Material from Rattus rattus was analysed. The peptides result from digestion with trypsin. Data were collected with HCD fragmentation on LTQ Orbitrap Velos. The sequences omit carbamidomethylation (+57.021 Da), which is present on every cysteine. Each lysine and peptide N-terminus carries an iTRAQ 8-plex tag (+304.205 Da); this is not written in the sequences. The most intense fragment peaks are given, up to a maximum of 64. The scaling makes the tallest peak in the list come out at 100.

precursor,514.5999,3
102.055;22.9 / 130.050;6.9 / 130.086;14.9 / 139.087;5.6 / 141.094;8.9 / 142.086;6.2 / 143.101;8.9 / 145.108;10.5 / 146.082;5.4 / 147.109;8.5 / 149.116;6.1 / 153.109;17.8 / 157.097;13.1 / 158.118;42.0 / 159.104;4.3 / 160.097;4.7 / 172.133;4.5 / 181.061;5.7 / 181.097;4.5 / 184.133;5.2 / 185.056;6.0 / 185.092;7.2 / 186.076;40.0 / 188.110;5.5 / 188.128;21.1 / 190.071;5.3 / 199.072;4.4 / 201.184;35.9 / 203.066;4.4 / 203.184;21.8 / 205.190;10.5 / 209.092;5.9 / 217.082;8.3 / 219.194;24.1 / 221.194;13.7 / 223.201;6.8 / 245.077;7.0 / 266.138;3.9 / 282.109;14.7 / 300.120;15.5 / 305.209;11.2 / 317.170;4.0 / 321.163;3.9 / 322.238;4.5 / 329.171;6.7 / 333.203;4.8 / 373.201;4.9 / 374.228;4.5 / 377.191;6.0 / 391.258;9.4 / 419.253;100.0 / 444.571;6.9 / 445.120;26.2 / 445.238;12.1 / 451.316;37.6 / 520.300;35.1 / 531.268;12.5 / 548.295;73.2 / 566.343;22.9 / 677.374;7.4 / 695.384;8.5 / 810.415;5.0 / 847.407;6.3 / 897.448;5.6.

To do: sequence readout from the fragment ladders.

With m/z 514.5999 and charge 3+, the precursor has a neutral mass of 1540.778 Da.

Reading from the C-terminal end, the y series starts at water plus a proton (19.018):
y1 451.316: +432.298 = K(+304.21)
y2 566.343: +115.027 = D
y3 695.384: +129.041 = E
y4 810.415: +115.031 = D
y5 897.448: +87.033 = S
Taking the last y ion from MH+ leaves 644.34 = an unread stretch

b fragments, read from the N-terminus, starting with one proton (1.007):
b1 419.253: +418.246 = N with the terminal +304.21
b2 548.295: +129.042 = E
b? 847.407: +299.112 = an unread stretch
(MH+ - H2O) less the final b ion: 676.37 = an unread stretch

The complement of y 897.448 lies 97.05 from b 548.295: P

The sequence assigned to this spectrum is NEPSDEDK, and its computed mass is 1540.783 Da.

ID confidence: 0.99
Peaks accounted for:
451.316	y1
566.343	y2
695.384	y3
810.415	y4
897.448	y5
419.253	b1
548.295	b2
847.407	b5
677.374	y3-H2O
531.268	b2-NH3
391.258	a1
520.300	a2
282.109	internal PSD-H2O
300.120	internal PSD
102.055	imm. E
305.209	tag ion